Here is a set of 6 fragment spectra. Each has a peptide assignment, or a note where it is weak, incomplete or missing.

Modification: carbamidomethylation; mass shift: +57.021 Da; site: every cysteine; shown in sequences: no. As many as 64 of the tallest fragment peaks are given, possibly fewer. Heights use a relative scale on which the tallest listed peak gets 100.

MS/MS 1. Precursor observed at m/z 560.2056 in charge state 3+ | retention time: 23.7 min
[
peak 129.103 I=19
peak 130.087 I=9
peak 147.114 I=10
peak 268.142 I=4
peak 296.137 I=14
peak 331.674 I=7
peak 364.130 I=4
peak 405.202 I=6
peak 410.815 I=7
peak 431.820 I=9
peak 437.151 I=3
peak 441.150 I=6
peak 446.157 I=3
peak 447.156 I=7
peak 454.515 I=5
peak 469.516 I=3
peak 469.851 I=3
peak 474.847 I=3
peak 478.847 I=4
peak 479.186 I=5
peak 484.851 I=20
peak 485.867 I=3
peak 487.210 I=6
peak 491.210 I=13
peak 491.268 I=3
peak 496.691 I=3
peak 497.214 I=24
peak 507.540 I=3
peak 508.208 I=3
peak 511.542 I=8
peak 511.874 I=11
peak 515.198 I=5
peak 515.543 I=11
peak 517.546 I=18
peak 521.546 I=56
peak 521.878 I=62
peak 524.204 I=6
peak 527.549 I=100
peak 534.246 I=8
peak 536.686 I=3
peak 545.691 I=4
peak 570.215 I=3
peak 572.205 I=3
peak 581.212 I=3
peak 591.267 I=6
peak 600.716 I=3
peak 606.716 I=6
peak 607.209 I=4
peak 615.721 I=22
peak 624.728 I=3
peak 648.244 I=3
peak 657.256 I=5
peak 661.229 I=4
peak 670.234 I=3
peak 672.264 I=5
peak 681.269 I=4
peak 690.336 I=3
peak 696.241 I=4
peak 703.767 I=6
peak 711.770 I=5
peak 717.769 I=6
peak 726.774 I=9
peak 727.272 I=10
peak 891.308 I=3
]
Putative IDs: no confident match
Neutral mass: 1677.595 Da

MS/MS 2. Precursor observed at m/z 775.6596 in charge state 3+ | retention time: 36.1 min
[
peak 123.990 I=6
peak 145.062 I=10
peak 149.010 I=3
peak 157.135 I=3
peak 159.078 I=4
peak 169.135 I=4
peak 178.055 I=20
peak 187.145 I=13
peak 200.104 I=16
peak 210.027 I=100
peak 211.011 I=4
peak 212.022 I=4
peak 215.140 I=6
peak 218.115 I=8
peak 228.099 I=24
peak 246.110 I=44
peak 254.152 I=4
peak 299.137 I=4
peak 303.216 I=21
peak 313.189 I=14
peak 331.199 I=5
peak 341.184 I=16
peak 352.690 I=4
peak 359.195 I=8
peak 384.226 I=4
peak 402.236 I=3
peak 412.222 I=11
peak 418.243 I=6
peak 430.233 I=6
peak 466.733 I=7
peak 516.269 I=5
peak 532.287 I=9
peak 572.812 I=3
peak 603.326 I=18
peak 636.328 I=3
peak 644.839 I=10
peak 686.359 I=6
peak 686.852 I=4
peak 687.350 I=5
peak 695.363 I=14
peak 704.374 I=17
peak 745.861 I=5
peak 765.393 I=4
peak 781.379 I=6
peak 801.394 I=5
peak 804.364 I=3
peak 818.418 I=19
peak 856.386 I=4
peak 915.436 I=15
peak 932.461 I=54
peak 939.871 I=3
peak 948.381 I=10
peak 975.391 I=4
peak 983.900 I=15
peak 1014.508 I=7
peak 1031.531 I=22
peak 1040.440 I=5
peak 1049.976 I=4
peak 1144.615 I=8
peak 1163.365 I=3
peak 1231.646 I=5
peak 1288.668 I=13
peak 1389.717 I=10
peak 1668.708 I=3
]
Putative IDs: unknown
Neutral mass: 2323.957 Da

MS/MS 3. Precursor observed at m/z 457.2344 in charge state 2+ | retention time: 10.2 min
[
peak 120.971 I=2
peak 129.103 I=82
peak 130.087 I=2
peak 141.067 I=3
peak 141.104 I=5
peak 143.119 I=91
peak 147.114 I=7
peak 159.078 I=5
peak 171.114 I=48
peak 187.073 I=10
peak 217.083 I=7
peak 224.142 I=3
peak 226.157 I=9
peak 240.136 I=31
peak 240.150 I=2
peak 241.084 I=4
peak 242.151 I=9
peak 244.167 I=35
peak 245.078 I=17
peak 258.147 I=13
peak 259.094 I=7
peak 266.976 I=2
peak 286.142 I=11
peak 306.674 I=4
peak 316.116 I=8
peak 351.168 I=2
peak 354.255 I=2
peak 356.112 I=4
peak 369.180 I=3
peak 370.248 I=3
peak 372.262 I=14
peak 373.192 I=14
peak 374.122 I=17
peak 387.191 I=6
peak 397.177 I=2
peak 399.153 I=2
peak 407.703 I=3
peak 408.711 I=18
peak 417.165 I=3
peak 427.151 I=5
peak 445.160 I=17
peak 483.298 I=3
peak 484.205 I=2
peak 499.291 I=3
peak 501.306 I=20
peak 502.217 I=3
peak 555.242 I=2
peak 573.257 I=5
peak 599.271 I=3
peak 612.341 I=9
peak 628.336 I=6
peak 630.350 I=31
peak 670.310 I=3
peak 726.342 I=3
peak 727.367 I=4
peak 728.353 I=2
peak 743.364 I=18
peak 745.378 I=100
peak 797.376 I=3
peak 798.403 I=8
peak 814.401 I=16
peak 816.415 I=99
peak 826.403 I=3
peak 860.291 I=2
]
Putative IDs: no confident match
Neutral mass: 912.454 Da

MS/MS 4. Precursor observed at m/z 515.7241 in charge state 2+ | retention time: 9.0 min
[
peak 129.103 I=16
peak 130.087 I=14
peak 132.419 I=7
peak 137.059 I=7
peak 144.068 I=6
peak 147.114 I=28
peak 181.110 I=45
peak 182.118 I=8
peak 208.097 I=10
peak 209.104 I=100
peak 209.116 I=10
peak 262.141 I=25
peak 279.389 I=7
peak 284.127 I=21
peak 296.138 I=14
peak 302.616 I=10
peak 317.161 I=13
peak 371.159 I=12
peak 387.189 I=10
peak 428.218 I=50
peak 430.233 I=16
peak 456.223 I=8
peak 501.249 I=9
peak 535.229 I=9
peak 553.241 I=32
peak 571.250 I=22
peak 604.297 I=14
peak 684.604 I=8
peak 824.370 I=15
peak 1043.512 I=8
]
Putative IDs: no confident match
Neutral mass: 1029.434 Da

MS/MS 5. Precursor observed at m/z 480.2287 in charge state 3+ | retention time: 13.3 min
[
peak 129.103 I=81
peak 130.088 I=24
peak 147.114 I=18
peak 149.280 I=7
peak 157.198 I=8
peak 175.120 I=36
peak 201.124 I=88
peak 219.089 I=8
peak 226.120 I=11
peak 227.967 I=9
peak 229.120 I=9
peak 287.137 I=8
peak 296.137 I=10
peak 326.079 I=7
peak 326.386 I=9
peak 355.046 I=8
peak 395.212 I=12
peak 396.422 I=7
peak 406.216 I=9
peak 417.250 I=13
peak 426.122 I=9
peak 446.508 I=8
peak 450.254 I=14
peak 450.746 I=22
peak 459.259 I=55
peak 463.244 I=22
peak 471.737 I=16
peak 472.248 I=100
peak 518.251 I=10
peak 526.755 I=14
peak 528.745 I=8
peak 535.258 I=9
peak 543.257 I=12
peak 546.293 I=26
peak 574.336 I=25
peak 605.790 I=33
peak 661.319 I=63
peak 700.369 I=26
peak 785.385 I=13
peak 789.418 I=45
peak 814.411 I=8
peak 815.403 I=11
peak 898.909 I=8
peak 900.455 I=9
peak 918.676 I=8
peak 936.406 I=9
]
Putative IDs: unknown
Neutral mass: 1437.664 Da

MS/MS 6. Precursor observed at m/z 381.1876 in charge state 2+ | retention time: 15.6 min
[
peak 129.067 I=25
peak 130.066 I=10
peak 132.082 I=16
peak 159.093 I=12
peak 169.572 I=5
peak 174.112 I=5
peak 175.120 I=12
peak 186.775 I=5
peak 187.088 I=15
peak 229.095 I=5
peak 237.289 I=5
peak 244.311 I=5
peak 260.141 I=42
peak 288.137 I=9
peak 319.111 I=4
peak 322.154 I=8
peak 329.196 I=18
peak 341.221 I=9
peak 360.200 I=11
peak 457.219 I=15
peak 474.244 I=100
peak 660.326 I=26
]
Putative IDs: not identified
Neutral mass: 760.361 Da

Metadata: Source organism: Trichoplusia ni. Sample details: strain: High Five cells; material: purified recombinant human UBR4/KCMF1/CALM1 complex with copurified insect proteins; extract: HisTrap affinity and size-exclusion purification. The peptides come from proteins digested with trypsin. Spectra were acquired by HCD fragmentation; the instrument was Orbitrap Exploris 480.